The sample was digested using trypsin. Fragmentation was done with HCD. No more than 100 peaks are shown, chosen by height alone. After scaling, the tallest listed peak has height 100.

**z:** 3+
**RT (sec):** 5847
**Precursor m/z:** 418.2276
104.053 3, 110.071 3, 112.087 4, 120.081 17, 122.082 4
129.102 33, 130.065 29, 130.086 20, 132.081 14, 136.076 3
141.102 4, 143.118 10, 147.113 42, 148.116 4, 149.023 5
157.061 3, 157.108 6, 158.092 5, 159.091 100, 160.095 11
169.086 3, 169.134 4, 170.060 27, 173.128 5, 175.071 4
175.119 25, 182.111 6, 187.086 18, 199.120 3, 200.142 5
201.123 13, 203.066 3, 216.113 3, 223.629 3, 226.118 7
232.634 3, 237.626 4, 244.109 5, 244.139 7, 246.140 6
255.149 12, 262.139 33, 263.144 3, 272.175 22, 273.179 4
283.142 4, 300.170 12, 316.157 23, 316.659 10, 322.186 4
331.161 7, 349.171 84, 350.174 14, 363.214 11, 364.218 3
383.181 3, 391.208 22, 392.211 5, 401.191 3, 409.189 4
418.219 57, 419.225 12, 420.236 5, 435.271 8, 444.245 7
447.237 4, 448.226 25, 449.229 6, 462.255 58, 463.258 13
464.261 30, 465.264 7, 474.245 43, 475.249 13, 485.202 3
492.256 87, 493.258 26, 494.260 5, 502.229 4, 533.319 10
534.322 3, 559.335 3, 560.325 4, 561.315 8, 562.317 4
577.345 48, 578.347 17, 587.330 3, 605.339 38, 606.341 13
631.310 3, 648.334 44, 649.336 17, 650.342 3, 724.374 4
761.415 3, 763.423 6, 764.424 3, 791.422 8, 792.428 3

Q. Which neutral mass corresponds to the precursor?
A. M = (m/z − 1.00728) × 3 = 1251.661 Da.

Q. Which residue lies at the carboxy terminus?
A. Residue: lysine (K).

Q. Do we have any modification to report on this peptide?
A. None to report.

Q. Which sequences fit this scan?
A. RSFTIWLSDK
P(correct): 99%

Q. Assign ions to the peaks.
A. 159.09 [W immonium] | 492.26 [b4] | 349.17 [y3] | 462.26 [y4] | 577.35 [a5] | 648.33 [y5] | 474.25 [b4-H2O] | 147.11 [y1] | 605.34 [b5] | 129.10 [y1-H2O] | 262.14 [y2] | 464.26 [a4] | 493.26 [b4 isotope] | 316.16 [y5-NH3++] | 391.21 [b3] | 272.18 [int IW-CO] | 130.09 [y1-NH3] | 120.08 [F immonium] | 649.34 [y5 isotope] | 578.35 [a5 isotope] | 350.17 [y3 isotope] | 201.12 [int LS] | 475.25 [b4-H2O isotope] | 606.34 [b5 isotope] | 463.26 [y4 isotope] | 300.17 [int IW] | 160.10 [W immonium isotope] | 363.21 [a3] | 316.66 [y5-NH3++ isotope] | 791.42 [b6] | 465.26 [a4 isotope] | 331.16 [y3-H2O] | 444.25 [y4-H2O] | 244.14 [b2] | 763.42 [a6] | 392.21 [b3 isotope] | 173.13 [int LS-CO] | 494.26 [b4 2nd isotope] | 237.63 [b4-H2O++] | 112.09 [R-NH3 immonium] | 273.18 [int IW-CO isotope] | 175.07 [int SD-CO] | 502.23 [int WLSD] | 148.12 [y1 isotope] | 364.22 [a3 isotope] | 631.31 [y5-NH3] | 203.07 [int SD] | 792.43 [b6 isotope] | 761.42 [y6] | 587.33 [b5-H2O] | 263.14 [y2 isotope] | 650.34 [y5 2nd isotope] | 764.42 [a6 isotope]

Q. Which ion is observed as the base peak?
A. The ion observed at m/z 159.091 is W immonium. It represents the immonium ion of tryptophan.